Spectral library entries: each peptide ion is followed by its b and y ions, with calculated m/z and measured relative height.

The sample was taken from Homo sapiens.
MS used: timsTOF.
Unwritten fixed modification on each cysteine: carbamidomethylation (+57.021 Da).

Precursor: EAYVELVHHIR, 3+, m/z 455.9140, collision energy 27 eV
281.664:51 = y4^2+
331.198:41 = y5^2+
387.740:67 = y6^2+
425.262:41 = y3
452.262:100 = y7^2+
501.796:59 = y8^2+
562.321:88 = y4
583.327:65 = y9^2+
592.261:22 = b5
618.846:62 = y10^2+
661.389:29 = y5
774.473:30 = y6
903.516:47 = y7
1002.584:38 = y8

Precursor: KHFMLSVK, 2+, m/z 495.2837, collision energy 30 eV
333.213:28 = y3
413.230:15 = b3
446.297:29 = y4
544.270:17 = b4
577.338:17 = y5
657.354:29 = b5
724.406:100 = y6
744.386:18 = b6
843.455:12 = b7
861.465:21 = y7

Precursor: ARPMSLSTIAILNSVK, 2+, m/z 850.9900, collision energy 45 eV
246.181:64 = y2
333.213:100 = y3
447.256:75 = y4
560.340:43 = y5
673.424:19 = y6
744.461:46 = y7
957.519:70 = b9
1028.556:51 = b10
1141.640:52 = b11
1254.724:29 = b12
1455.799:19 = b14

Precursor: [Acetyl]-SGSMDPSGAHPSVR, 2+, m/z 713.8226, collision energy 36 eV
274.187:57 = y2
361.219:84 = y3
458.272:100 = y4
520.171:47 = b5
595.331:67 = y5
666.368:79 = y6
704.256:30 = b7
723.390:18 = y7
810.422:39 = y8
832.314:27 = b9
907.474:94 = y9
969.373:33 = b10
1022.501:38 = y10